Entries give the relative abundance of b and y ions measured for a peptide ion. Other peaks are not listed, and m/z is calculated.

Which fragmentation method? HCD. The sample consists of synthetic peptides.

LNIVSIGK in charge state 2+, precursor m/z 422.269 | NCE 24
[147.113,3] "y(1)" / [204.134,17] "y(2)" / [228.134,83] "b(2)" / [308.705,3] "y(6)^2" / [317.218,7] "y(3)"
[341.218,14] "b(3)" / [365.727,2] "y(7)^2" / [404.250,68] "y(4)" / [440.287,2] "b(4)" / [503.319,73] "y(5)"
[616.403,100] "y(6)" / [730.446,57] "y(7)"

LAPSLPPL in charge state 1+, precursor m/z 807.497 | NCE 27
[229.155,6] "y(2)" / [282.181,2] "b(3)" / [326.207,100] "y(3)" / [369.213,3] "b(4)" / [439.292,2] "y(4)"
[482.297,6] "b(5)" / [579.350,2] "b(6)" / [623.376,10] "y(6)"

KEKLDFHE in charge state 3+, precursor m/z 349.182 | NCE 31
[148.060,60] "y(1)" / [258.145,18] "b(2)" / [285.119,100] "y(2)" / [307.679,3] "b(5)^2" / [381.213,4] "b(6)^2"
[386.240,4] "b(3)" / [394.701,12] "y(6)^2" / [432.188,52] "y(3)" / [459.222,3] "y(7)^2" / [547.215,61] "y(4)"
[660.299,52] "y(5)" / [788.394,4] "y(6)"

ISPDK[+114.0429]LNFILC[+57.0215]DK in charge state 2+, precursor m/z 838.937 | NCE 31
[147.113,4] "y(1)" / [201.123,6] "b(2)" / [262.140,10] "y(2)" / [422.170,25] "y(3)" / [455.229,11] "y(7)^2"
[535.254,24] "y(4)" / [632.840,5] "y(9)^2" / [648.339,11] "y(5)" / [655.341,5] "b(5)" / [690.353,4] "y(10)^2"
[738.879,100] "y(11)^2" / [768.425,2] "b(6)" / [782.395,17] "y(12)^2" / [795.407,10] "y(6)" / [909.450,20] "y(7)"
[1022.534,16] "y(8)" / [1029.536,2] "b(8)" / [1142.620,2] "b(9)" / [1264.672,4] "y(9)" / [1379.699,4] "y(10)"
[1476.752,4] "y(11)"

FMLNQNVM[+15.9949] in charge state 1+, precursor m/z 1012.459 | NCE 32
[166.053,53] "y(1)" / [265.122,67] "y(2)" / [279.116,100] "b(2)" / [379.165,26] "y(3)" / [506.243,34] "b(4)"
[507.223,24] "y(4)" / [634.302,41] "b(5)"

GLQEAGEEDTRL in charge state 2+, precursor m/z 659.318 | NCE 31
[171.113,18] "b(2)" / [288.203,4] "y(2)" / [299.171,22] "b(3)" / [389.251,48] "y(3)" / [410.196,3] "y(7)^2"
[428.214,12] "b(4)" / [445.714,2] "y(8)^2" / [499.251,5] "b(5)" / [504.278,13] "y(4)" / [574.265,2] "y(10)^2"
[633.320,27] "y(5)" / [762.363,15] "y(6)" / [819.384,100] "y(7)" / [890.421,80] "y(8)" / [1019.464,66] "y(9)"
[1147.523,13] "y(10)"

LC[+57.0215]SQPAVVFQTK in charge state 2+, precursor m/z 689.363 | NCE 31
[147.113,11] "y(1)" / [248.160,7] "y(2)" / [274.122,54] "b(2)" / [361.154,11] "b(3)" / [376.219,5] "y(3)"
[445.261,11] "y(8)^2" / [489.213,5] "b(4)" / [523.287,22] "y(4)" / [586.265,2] "b(5)" / [622.356,16] "y(5)"
[632.821,5] "y(11)^2" / [721.424,8] "y(6)" / [792.461,8] "y(7)" / [889.514,100] "y(8)" / [1017.573,4] "y(9)"
[1104.605,34] "y(10)"

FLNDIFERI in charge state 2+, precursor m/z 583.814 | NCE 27
[261.160,25] "b(2)" / [288.203,5] "y(2)" / [375.203,5] "b(3)" / [417.246,7] "y(3)" / [453.738,2] "y(7)^2"
[490.230,11] "b(4)" / [510.280,3] "y(8)^2" / [518.267,2] "b(8)^2" / [564.314,39] "y(4)" / [603.314,2] "b(5)"
[677.398,20] "y(5)" / [792.425,22] "y(6)" / [906.468,100] "y(7)" / [1019.552,10] "y(8)"

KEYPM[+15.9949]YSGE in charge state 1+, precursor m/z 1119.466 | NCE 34
[148.060,1] "y(1)" / [205.082,5] "y(2)" / [258.145,5] "b(2)" / [292.114,8] "y(3)" / [421.208,28] "b(3)"
[455.177,23] "y(4)" / [518.261,5] "b(4)" / [602.213,7] "y(5)" / [665.296,11] "b(5)" / [699.265,100] "y(6)"
[828.360,7] "b(6)" / [862.329,18] "y(7)" / [915.392,5] "b(7)" / [972.413,1] "b(8)"

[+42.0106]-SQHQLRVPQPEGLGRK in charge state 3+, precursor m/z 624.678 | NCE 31
[147.113,8] "y(1)" / [198.087,3] "b(3)^2" / [360.235,2] "y(3)" / [378.722,29] "y(7)^2" / [395.167,22] "b(3)"
[396.709,44] "b(6)^2" / [446.243,37] "b(7)^2" / [491.277,13] "y(9)^2" / [494.770,11] "b(8)^2" / [523.226,22] "b(4)"
[530.341,25] "y(5)" / [558.799,56] "b(9)^2" / [607.325,5] "b(10)^2" / [618.862,24] "y(11)^2" / [636.310,8] "b(5)"
[659.383,10] "y(6)" / [671.847,3] "b(11)^2" / [675.404,67] "y(12)^2" / [739.434,85] "y(13)^2" / [756.436,100] "y(7)"
[792.411,9] "b(6)" / [807.963,51] "y(14)^2" / [871.992,2] "y(15)^2" / [884.495,7] "y(8)" / [891.480,15] "b(7)"
[981.548,21] "y(9)" / [1080.616,5] "y(10)" / [1116.591,9] "b(9)"

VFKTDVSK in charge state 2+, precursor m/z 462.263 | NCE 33
[147.113,78] "y(1)" / [234.145,29] "y(2)" / [247.144,9] "b(2)" / [333.213,12] "y(3)" / [339.195,14] "y(6)^2"
[412.729,41] "y(7)^2" / [448.240,8] "y(4)" / [549.288,71] "y(5)" / [591.314,12] "b(5)" / [677.383,100] "y(6)"
[824.451,46] "y(7)"

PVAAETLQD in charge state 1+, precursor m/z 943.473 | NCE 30
[197.128,35] "b(2)" / [262.103,25] "y(2)" / [268.166,82] "b(3)" / [339.203,69] "b(4)" / [468.245,100] "b(5)"
[569.293,57] "b(6)" / [682.377,22] "b(7)" / [810.436,15] "b(8)"

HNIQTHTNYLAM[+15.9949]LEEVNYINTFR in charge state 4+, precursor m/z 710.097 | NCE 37
[175.119,28] "y(1)" / [252.109,18] "b(2)" / [316.155,4] "b(8)^3" / [322.187,14] "y(2)" / [365.193,7] "b(3)"
[366.183,4] "b(6)^2" / [416.707,6] "b(7)^2" / [423.235,7] "y(3)" / [431.883,5] "b(11)^3" / [473.728,37] "b(8)^2"
[480.894,3] "b(12)^3" / [493.252,10] "b(4)" / [537.278,43] "y(4)" / [555.260,100] "b(9)^2" / [578.293,4] "y(9)^2"
[594.299,8] "b(5)" / [611.802,58] "b(10)^2" / [647.320,99] "b(11)^2" / [650.362,47] "y(5)" / [720.838,51] "b(12)^2"
[731.358,4] "b(6)" / [777.380,6] "b(13)^2" / [782.379,4] "y(19)^3" / [813.425,33] "y(6)" / [841.901,7] "b(14)^2"
[927.468,64] "y(7)" / [946.449,4] "b(8)" / [1026.537,19] "y(8)" / [1109.512,8] "b(9)" / [1155.579,16] "y(9)"
[1222.596,7] "b(10)" / [1284.622,5] "y(10)" / [1293.633,7] "b(11)" / [1397.706,3] "y(11)"